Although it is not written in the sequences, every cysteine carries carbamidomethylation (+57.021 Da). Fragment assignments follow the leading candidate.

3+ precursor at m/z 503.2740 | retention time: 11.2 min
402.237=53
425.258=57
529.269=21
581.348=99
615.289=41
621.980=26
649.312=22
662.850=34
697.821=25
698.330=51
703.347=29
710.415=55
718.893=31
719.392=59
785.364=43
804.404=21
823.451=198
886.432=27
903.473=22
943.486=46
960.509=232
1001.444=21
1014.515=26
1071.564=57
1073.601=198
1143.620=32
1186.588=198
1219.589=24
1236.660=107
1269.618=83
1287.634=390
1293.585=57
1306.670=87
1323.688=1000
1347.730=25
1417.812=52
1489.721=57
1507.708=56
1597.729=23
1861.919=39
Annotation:
425.26	y3 +IHR
581.35	y5 +GV
823.45	y7 +NQ
960.51	y8 +H
1073.60	y9 +L
1236.66	y10 +Y
1323.69	y11 +S
718.89	y12++ +L
943.49	y8-NH3
1306.67	y11-NH3
Rank 1: ALSYLHNQGVIHR
Assignment confidence: 99%
PTMs: none | Elemental formula: C67H106N22O18 | Precursor error: -3.6 ppm | Share of listed intensity explained: 55% | Cleavages seen: 8 of 12 | Species: Mus musculus | Precursor neutral mass: 1506.800 Da

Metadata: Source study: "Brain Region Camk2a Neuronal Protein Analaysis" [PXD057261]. Taxon: Mus musculus. Sample details: extract: BONCAT-labelled protein enrichment (DBCO beads). Proteins were subjected to digestion with trypsin. Measurements were performed with timsTOF Pro as the instrument.